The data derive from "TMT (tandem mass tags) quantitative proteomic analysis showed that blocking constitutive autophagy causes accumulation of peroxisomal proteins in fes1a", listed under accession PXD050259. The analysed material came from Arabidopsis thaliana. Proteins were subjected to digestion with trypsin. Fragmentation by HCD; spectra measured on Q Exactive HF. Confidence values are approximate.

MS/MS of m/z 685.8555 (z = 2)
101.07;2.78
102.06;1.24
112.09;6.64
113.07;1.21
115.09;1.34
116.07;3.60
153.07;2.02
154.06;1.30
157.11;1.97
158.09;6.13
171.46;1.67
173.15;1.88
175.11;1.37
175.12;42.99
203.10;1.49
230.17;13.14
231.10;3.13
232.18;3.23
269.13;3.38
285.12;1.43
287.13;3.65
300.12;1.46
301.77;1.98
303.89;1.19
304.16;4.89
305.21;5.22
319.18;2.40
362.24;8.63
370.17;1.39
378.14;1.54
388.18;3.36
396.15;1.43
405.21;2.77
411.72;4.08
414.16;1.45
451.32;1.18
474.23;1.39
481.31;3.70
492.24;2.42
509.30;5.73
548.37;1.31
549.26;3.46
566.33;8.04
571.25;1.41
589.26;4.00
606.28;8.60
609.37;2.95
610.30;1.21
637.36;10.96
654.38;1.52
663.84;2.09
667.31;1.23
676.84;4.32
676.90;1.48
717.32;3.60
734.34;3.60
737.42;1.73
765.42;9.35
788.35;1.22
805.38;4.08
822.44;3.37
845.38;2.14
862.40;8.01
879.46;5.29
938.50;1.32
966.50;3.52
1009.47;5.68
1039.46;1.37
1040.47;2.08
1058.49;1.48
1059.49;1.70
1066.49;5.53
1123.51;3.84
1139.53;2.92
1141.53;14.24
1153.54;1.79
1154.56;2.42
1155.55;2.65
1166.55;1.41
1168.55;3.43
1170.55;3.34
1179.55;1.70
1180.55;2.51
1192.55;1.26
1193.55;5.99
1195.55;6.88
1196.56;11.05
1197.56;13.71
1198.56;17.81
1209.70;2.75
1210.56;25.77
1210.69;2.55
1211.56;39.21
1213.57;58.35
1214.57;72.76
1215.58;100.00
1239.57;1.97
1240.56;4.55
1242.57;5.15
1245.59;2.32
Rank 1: (+304.21)-GFGAQGGSTER [99%]
Modified residues: a TMTpro tag on the N-terminus | Formula: C51[13C]7H92N16[15N]2O20 | Calculated mass: 1369.6911 Da | Mass error: +3.9 ppm | Matched intensity: 29% | Bonds covered: 10 of 10 | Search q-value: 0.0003 | Observed mass: 1369.696 Da
Fragment matches: {"immonium Q": 101.07, "immonium E": 102.06, "immonium R-17": 112.09, "y1-18": 157.11, "y1-17": 158.09, "y1": 175.12, "y2-17": 287.13, "y2": 304.16, "cleaved tag": 305.21, "b1": 362.24, "y3-17": 388.18, "y3": 405.21, "y4-18": 474.23, "a2": 481.31, "y4": 492.24, "b2": 509.30, "y5": 549.26, "b3": 566.33, "y6-17": 589.26, "y6": 606.28, "a4": 609.37, "b4": 637.36, "precursor-18(2+)": 676.84, "y7-17": 717.32, "y7": 734.34, "a5": 737.42, "b5": 765.42, "y8-17": 788.35, "y8": 805.38, "b6": 822.44, "y9-17": 845.38, "y9": 862.40, "b7": 879.46, "a8": 938.50, "b8": 966.50, "y10": 1009.47, "b10-17": 1179.55}